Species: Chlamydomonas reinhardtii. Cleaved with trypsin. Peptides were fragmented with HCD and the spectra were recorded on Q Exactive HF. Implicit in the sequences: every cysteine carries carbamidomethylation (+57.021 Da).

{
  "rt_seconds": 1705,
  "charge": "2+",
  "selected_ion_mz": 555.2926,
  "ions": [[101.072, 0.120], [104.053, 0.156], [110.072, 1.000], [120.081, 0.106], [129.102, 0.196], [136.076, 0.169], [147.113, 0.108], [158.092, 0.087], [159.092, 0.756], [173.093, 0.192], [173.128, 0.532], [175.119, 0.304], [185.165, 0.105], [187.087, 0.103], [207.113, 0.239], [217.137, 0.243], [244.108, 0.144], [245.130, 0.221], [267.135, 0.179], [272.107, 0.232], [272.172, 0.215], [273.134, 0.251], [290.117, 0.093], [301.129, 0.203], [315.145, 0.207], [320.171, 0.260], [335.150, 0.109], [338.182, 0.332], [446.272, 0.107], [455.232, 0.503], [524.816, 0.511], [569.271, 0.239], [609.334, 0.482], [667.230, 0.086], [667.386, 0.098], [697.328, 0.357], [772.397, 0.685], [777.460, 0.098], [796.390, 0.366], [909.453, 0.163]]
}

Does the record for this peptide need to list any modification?
Negative.

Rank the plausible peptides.
SIHYYALSR (prob. 0.99)

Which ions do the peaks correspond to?
y1 175.119
y4 446.272
y5 609.334
y6 772.397
y7 909.453
y7(2+) 455.232
b3 338.182
y1-17 158.092
b3-18 320.171
a2 173.128
internal-HY-28 273.134
internal-HY 301.129
immonium H 110.072
immonium Y 136.076

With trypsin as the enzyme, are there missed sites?
No site was missed.

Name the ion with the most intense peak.
The ion immonium H accounts for m/z 110.072: the immonium ion of histidine.

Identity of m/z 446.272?
m/z: 446.272 | Ion: y4 | Description: the last 4 residues (ALSR), charge 1+

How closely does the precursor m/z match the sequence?
That is an error of +3.7 ppm, since the calculated m/z is 555.2905.